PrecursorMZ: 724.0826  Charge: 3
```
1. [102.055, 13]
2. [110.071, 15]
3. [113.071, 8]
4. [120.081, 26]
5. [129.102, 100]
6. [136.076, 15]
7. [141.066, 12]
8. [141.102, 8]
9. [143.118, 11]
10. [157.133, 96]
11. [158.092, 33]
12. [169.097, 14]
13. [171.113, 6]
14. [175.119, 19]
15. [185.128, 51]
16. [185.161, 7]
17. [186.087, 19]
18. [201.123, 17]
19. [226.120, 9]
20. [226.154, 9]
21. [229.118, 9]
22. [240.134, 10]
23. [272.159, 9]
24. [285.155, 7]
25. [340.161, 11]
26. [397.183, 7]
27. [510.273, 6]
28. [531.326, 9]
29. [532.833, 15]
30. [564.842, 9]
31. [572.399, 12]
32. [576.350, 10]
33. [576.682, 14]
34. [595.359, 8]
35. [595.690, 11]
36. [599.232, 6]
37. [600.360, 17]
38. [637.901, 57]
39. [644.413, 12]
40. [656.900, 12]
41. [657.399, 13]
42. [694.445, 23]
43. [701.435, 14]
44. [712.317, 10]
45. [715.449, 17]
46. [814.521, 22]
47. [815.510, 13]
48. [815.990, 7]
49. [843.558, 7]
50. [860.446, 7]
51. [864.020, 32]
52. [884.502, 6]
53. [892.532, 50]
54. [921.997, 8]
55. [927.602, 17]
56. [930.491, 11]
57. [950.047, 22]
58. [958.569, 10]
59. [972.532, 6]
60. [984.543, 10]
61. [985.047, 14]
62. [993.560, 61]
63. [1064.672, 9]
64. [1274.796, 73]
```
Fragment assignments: 175.119 -> y1+, 701.435 -> y6+, 814.521 -> y7+, 927.602 -> y8+, 1064.672 -> y9+, 532.833 -> y9++, 1274.796 -> y11+, 637.901 -> y11++, 694.445 -> y12++, 864.020 -> y15++, 892.532 -> y16++, 950.047 -> y17++, 993.560 -> y18++, 185.128 -> b2+, 272.159 -> b3+, 158.092 -> y1-NH3+, 984.543 -> y18-H2O++, 985.047 -> y18-NH3++, 157.133 -> a2+, 201.123 -> int. LS, 340.161 -> int. PNQ, 397.183 -> int. GPNQ, 102.055 -> imm(E), 110.071 -> imm(H)
Likeliest peptide: ALSDGPNQIPLHLLEGVLKR [0.99]
Mods: none; Formula: C97H164N28O28; Theoretical neutral mass: 2169.2270 Da; Share of listed intensity explained: 57%; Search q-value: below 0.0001; Source protein: 3-deoxy-8-phosphooctulonate synthase (Amuc_0676, B2UPX8); Species: Akkermansia muciniphila; Measured neutral mass: 2169.226 Da

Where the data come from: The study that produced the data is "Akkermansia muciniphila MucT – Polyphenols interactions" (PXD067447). Sampled organism(s): Akkermansia muciniphila ATCC BAA-835. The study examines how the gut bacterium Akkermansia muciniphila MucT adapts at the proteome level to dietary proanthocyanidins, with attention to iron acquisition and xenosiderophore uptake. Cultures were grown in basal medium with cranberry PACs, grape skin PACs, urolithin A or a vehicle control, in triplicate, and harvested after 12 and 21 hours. Conditions of this sample: strain: MucT (ATCC BAA-835); material: cells; medium: basal medium; treatment: vehicle control; time: 12 h. Proteolysis was carried out with trypsin. Fragmentation was carried out by HCD, with Orbitrap Exploris 480 as the instrument.